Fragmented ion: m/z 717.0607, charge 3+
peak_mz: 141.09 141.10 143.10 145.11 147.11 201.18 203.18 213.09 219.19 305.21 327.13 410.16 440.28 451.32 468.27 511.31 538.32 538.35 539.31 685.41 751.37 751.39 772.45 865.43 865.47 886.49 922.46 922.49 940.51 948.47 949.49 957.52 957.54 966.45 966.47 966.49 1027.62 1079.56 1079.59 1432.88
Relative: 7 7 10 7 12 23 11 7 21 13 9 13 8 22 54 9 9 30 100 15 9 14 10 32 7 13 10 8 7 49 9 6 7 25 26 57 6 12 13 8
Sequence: [+304.2054]-YAPDNTILANSFSK[+304.2054]
Confidence: 99%
Modified residues: an iTRAQ 8-plex tag on the N-terminus and an iTRAQ 8-plex tag on K14; Elemental formula: C83[13C]14H153N23[15N]2O29; Theoretical neutral mass: 2148.1676 Da; Precursor mass error: -3.4 ppm; Share of listed intensity explained: 63%; Bonds covered: 12 of 13; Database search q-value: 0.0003; Protein match: Aminotransferase (TEU_00135, A0A097QQV8); Position in protein: 224-237; Neutral mass: 2148.160 Da; Residues whose order the peaks leave open: P3-D4
Peak annotations:
- b(2), 539.31
- b(6), 966.49
- b(1), 468.27
- b(6)-H2O, 948.47
- b(5), 865.43
- y(2), 538.35
- y(1), 451.32
- y(3), 685.41
- b(4), 751.39
- y(5), 886.49
- whole tag, 305.21
- b(7), 1079.56
- y(4), 772.45
- a(2), 511.31
- a(1), 440.28
- y(6)-NH3, 940.51
- y(6), 957.54

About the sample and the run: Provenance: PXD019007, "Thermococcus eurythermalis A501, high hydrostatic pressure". The biological source of the sample is Thermococcus eurythermalis. Peptides were generated by digestion with trypsin. The experiment used TripleTOF 5600 as its mass spectrometer.